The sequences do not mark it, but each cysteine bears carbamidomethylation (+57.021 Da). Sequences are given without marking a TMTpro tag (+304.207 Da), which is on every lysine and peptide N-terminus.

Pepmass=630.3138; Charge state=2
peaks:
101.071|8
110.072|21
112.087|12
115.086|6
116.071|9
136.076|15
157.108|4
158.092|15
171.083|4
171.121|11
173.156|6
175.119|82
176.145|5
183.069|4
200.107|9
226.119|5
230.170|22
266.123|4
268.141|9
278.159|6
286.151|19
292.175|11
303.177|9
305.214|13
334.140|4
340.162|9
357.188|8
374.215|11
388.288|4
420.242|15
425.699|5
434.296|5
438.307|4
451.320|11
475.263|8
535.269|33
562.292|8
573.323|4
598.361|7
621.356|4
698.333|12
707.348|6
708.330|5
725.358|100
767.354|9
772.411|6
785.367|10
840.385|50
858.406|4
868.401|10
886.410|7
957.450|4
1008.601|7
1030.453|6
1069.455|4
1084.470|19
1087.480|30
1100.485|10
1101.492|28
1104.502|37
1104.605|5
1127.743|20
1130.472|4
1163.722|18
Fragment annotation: 175.119 y1 +R; 303.177 y2 +Q; 374.215 y3 +A; 475.263 y4 +T; 562.292 y5 +S; 725.358 y6 +Y; 840.385 y7 +D; 420.242 b1 +D; 535.269 b2 +D; 698.333 b3 +Y; 785.367 b4 +S; 886.410 b5 +T; 957.450 b6 +A; 157.108 y1-H2O; 158.092 y1-NH3; 286.151 y2-NH3; 357.188 y3-NH3; 707.348 y6-H2O; 708.330 y6-NH3; 767.354 b4-H2O; 868.401 b5-H2O; 101.071 immonium Q; 112.087 immonium R-NH3; 136.076 immonium Y; 305.214 tag ion
Top hit: DDYSTAQR (99%)
Modifications: only the fixed ones
Formula: C46[13C]7H83N13[15N]2O20
Calculated monoisotopic mass: 1258.6114 Da
Precursor mass error: +1.3 ppm
Explained intensity: 55%
Bond coverage: 7 of 7
From protein: PCI domain-containing protein 2 (PCID2, Q5JVF3)
Protein positions: 202-209
Organism: Homo sapiens
Precursor neutral mass: 1258.613 Da
Stretches of unproven order: none

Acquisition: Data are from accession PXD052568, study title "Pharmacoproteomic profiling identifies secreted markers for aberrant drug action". Sample: Homo sapiens. Secretome or cell samples prepared by SP3 with trypsin/LysC digestion, TMT or TMTpro labelling, and high-pH reversed-phase fractionation. Nano-LC C18 (50 cm) separation, data-dependent HCD on Q Exactive or Orbitrap Fusion Lumos. For digestion, trypsin was used.